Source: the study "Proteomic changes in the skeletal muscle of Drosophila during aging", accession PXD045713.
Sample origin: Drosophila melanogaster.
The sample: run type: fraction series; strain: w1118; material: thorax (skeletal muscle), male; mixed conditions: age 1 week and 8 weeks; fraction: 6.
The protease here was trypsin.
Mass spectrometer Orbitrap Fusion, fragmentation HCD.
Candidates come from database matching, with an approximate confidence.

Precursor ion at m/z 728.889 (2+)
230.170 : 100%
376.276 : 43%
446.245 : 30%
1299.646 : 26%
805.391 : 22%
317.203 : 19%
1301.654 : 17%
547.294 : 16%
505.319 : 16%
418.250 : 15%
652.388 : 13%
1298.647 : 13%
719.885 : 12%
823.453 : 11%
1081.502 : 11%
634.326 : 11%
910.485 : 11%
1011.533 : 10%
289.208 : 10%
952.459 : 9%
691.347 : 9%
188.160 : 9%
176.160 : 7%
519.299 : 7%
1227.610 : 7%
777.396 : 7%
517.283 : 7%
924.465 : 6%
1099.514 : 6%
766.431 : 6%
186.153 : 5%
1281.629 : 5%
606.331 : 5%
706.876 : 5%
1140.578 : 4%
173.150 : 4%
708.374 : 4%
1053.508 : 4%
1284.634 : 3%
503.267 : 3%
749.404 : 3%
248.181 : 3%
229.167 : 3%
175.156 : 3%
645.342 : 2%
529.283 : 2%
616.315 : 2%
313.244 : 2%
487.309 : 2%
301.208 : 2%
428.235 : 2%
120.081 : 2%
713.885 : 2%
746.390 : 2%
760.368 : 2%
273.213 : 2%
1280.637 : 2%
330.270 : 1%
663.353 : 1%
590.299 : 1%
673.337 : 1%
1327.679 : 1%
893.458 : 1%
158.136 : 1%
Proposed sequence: (+229.16)-SETSGNFEK(+229.16) - 99%
Formula: C57[13C]8H103N13[15N]2O22 | Monoisotopic mass: 1455.7611 Da | Share of listed intensity explained: 74% | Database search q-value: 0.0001 | Organism: Drosophila melanogaster | Measured neutral mass: 1455.763 Da
Identified fragments: cleaved tag (230.17) | y(1) (376.28) | b(2) (446.25) | b(6) (805.39) | b(1) (317.20) | b(3) (547.29) | y(2) (505.32) | a(2) (418.25) | y(3) (652.39) | precursor-18^2 (719.89) | y(5) (823.45) | b(8) (1081.50) | b(4) (634.33) | y(6) (910.49) | y(7) (1011.53) | a(1) (289.21) | b(7) (952.46) | b(5) (691.35) | a(3) (519.30) | a(6) (777.40) | a(7) (924.47) | y(4) (766.43) | a(4) (606.33) | y(8) (1140.58) | a(8) (1053.51) | y(4)-17 (749.40) | b(3)-18 (529.28) | b(4)-18 (616.32) | y(2)-18 (487.31) | b(2)-18 (428.24) | imm(F) (120.08) | a(5) (663.35) | b(5)-18 (673.34) | y(6)-17 (893.46)